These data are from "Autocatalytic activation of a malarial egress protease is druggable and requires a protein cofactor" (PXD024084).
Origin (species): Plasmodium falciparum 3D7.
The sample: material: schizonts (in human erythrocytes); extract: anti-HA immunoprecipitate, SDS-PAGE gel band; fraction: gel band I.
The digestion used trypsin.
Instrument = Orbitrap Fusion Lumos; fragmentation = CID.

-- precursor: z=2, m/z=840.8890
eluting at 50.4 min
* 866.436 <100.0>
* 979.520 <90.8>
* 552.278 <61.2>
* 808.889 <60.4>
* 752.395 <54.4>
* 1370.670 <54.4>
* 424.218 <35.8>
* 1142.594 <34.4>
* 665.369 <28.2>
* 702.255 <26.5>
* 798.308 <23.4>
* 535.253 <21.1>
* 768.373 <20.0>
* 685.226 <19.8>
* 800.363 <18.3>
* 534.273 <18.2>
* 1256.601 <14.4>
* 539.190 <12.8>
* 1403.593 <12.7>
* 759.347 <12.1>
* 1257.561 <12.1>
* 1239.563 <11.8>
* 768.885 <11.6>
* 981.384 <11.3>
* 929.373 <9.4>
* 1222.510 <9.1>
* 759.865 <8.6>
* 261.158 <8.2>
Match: YM(ox)NNYLNSIQYNK
How sure: 99%
Modified residues: oxidation on M2; Calculated monoisotopic mass: 1679.7614 Da; Share of listed intensity explained: 86%; Bond coverage: 10 of 12; From protein: Merozoite surface protein MSA180 (PF3D7_1014100, Q8IJQ4); Organism: Plasmodium falciparum; Cleavage: one end was not made by the enzyme; Residues the ladder does not order: N12-K13
Annotated peaks: 261.158 y2, 424.218 y3, 535.253 y4-17, 539.190 b4, 552.278 y4, 665.369 y5, 685.226 b5-17, 702.255 b5, 752.395 y6, 759.347 y12^2, 798.308 b6-17, 808.889 precursor-64^2, 866.436 y7, 929.373 b7, 979.520 y8, 1142.594 y9, 1239.563 b10-18, 1257.561 b10, 1370.670 y11, 1403.593 b11-17